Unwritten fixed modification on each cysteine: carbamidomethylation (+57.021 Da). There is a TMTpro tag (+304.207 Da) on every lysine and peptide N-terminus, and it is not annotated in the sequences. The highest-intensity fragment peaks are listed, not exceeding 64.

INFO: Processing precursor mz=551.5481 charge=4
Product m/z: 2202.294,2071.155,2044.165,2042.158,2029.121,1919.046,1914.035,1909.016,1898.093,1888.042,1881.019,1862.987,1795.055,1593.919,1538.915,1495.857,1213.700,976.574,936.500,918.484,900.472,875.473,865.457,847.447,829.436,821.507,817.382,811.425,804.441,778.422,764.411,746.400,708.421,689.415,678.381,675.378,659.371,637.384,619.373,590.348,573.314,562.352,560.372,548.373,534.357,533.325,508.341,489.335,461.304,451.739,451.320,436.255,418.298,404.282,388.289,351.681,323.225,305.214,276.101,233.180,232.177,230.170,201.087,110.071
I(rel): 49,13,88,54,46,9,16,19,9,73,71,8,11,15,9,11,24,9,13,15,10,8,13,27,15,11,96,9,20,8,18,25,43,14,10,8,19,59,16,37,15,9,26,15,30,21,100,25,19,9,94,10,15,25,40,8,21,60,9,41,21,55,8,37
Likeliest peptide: VEGSSTASSGSQLAEGK
Assignment confidence: confident
Mods: only the fixed ones
Formula: C79[13C]14H157N21[15N]4O35
Calculated mass: 2202.1625 Da
Mass error: +0.4 ppm
Identified fragments:
305.214: intact tag
404.282: b1
451.320: y1
508.341: y2
533.325: b2
562.352: a3
590.348: b3
619.373: y3-H2O
637.384: y3
659.371: b4-H2O
708.421: y4
746.400: b5-H2O
764.411: b5
821.507: y5
847.447: b6-H2O
865.457: b6
918.484: b7-H2O
936.500: b7

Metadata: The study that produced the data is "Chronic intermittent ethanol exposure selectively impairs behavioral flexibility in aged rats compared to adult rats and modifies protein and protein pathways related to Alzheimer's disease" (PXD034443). Organism: Rattus norvegicus. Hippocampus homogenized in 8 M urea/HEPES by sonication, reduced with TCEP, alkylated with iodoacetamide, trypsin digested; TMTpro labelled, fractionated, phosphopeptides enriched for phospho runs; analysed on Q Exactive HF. Sample conditions: material: hippocampus; time: aged (70 weeks old at start); tmt mix: ethanol gavage and water gavage rats; fraction: 19. Digest: trypsin. Instrument = Q Exactive HF.